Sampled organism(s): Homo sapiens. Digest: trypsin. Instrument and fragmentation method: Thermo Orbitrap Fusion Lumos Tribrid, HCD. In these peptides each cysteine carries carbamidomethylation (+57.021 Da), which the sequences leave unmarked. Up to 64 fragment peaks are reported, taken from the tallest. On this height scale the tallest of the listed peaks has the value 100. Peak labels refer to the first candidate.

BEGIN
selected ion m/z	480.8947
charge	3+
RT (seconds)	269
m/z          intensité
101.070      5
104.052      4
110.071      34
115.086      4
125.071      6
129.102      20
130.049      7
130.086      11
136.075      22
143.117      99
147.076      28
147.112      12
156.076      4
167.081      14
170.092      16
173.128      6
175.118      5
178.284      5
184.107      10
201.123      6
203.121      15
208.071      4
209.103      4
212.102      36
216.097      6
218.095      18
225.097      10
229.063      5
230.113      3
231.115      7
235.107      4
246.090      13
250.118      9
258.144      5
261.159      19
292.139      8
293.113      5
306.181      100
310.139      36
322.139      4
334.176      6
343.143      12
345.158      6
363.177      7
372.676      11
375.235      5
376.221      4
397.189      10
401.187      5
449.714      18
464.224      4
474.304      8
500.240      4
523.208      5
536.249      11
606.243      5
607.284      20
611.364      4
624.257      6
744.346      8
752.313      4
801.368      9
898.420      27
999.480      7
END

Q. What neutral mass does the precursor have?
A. The expression (m/z − 1.00728) × 3 evaluates to 1439.662 Da.

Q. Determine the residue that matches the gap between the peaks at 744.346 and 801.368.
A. Spacing 57.022 -> glycine (G), residue mass 57.021.

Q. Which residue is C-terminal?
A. Lysine, written K.

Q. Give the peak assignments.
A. 147.112 (y1); 376.221 (y3); 536.249 (y4); 607.284 (y5); 744.346 (y6); 372.676 (y6^2); 801.368 (y7); 401.187 (y7^2); 898.420 (y8); 449.714 (y8^2); 500.240 (y9^2); 212.102 (b2); 343.143 (b3); 129.102 (y1-18); 130.086 (y1-17); 258.144 (y2-17); 184.107 (a2); 292.139 (int(PGH)); 345.158 (int(NMV)); 363.177 (int(PGHA)); 523.208 (int(PGHAC)); 624.257 (int(PGHACT)); 101.070 (imm(Q)); 104.052 (imm(M)); 110.071 (imm(H))

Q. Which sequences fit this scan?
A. PNMVTPGHACTQK [near certain, 99%]

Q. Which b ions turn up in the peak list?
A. b2 and b3.

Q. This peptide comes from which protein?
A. Fructose-bisphosphate aldolase A (ALDOA, P04075), residues 231 to 243.